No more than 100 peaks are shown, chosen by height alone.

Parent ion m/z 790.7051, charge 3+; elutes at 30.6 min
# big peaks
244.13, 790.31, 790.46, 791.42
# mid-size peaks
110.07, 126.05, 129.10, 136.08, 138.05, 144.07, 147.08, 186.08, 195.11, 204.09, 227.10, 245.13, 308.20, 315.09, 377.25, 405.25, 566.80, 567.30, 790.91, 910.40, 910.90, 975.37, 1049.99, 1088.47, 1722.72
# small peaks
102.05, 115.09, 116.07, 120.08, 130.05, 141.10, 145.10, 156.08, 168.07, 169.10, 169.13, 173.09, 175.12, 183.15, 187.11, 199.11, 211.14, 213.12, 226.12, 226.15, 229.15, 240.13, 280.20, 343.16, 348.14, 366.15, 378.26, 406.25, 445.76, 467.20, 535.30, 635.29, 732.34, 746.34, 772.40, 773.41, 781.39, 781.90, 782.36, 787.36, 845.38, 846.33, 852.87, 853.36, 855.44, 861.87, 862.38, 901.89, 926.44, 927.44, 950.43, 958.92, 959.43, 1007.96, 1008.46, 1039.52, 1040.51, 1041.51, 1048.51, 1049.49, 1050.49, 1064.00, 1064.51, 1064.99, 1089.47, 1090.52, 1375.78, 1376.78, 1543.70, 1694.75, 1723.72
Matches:
* NNHTSYEELPSPHSEPPPLPQ - 99%
PTMs: none; Molecular formula: C104H152N28O36; Calculated monoisotopic mass: 2369.0924 Da; Intensity explained: 44%; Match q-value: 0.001; Taxon: Diaphorina citri; Neutral mass: 2369.093 Da
Assigned peaks: 102.05: imm. E; 110.07: imm. H; 130.05: y1-NH3; 136.08: imm. Y; 147.08: y1; 183.15: internal-LP-CO; 195.11: internal-PP; 211.14: internal-LP; 226.12: y2-H2O; 227.10: y2-NH3; 244.13: y2; 245.13: y2 M+1; 308.20: internal-PPL; 348.14: b3-H2O; 366.15: b3; 405.25: internal-PPPL; 406.25: internal-PPPL M+1; 467.20: b4; 846.33: b7; 852.87: b15-H2O^2+; 853.36: b15-NH3^2+; 861.87: b15^2+; 901.89: b16-NH3^2+; 910.40: b16^2+; 910.90: b16^2+ M+1; 950.43: b17-NH3^2+; 958.92: b17^2+; 959.43: b17^2+ M+1; 975.37: b8; 1064.00: b19^2+; 1064.51: b19^2+ M+1; 1088.47: b9; 1089.47: b9 M+1; 1722.72: b15; 1723.72: b15 M+1

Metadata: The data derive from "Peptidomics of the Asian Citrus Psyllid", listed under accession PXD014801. The sample derives from Diaphorina citri. No protease digestion was performed before the peptides were measured. The peptides were measured on Orbitrap Fusion Lumos.